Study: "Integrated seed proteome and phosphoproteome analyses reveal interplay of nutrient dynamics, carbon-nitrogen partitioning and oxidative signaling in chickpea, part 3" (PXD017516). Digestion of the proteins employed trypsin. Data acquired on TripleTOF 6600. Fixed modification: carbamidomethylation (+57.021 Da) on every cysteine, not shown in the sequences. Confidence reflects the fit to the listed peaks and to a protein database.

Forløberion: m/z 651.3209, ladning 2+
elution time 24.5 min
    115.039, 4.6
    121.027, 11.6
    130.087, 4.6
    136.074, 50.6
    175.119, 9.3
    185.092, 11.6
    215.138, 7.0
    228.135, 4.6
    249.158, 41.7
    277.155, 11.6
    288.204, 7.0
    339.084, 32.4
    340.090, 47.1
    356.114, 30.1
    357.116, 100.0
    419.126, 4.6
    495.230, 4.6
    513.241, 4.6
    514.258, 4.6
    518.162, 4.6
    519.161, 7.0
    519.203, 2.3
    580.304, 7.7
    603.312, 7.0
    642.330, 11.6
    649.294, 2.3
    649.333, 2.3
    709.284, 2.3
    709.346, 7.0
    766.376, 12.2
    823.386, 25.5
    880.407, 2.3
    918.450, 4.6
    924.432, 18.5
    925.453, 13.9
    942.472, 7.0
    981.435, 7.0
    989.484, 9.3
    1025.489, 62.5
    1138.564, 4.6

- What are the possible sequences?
  YITTGGEYELR
Estimated probability: 0.99
Close rivals: none in contention

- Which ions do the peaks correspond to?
  y1+ at 175.12, y2+ at 288.20, y4+ at 580.30, y5+ at 709.35, y6+ at 766.38, y7+ at 823.39, y8+ at 924.43, y9+ at 1025.49, y9++ at 513.24, y10+ at 1138.56, b2+ at 277.16, a2+ at 249.16, int IT at 215.14, Imm-Y at 136.07

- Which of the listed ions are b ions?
  b2.